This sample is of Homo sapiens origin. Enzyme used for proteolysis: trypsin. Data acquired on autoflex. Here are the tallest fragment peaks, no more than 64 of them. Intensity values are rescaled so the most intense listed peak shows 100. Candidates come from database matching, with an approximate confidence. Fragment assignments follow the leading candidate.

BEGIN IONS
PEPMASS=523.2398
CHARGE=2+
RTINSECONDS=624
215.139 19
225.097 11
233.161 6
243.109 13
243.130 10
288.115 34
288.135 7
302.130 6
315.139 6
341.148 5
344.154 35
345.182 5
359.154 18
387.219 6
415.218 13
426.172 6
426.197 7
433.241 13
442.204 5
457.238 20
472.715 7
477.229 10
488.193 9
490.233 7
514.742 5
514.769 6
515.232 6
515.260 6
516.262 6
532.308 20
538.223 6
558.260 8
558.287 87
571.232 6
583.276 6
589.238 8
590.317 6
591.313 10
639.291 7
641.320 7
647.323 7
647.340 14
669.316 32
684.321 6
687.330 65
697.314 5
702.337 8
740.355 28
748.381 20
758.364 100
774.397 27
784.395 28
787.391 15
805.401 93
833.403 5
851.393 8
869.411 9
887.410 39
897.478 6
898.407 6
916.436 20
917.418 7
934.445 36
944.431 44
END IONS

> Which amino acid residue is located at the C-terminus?
Residue: histidine (H).

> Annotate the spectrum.
- y2+ +SH, 243.109
- y3+ +T, 344.154
- y4+ +I, 457.238
- y5+ +T, 558.287
- y6+ +E, 687.330
- y7+ +A, 758.364
- y8+ +E, 887.410
- y9+ +G, 944.431
- y9++, 472.715
- b3+ +TGE, 288.115
- b4+ +A, 359.154
- b5+ +E, 488.193
- b6+ +T, 589.238
- b7+ +I, 702.337
- y2-H2O+, 225.097
- y6-H2O+, 669.316
- y7-H2O+, 740.355
- y8-H2O+, 869.411
- b4-H2O+, 341.148
- b6-H2O+, 571.232
- b7-H2O+, 684.321
- internal TI, 215.139
- internal AETI, 415.218

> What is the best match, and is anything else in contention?
TGEAETITSH
Estimated probability: 99%
Other contenders: n/a

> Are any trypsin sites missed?
Zero missed sites.

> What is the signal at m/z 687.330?
m/z 687.330 corresponds to y6+, i.e. the last 6 residues (ETITSH), charge 1+.

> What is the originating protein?
ER lumen protein-retaining receptor 1 (KDELR1, P24390), residues 141 to 150.

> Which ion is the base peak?
m/z 758.364, ion y7+, the last 7 residues (AETITSH), charge 1+.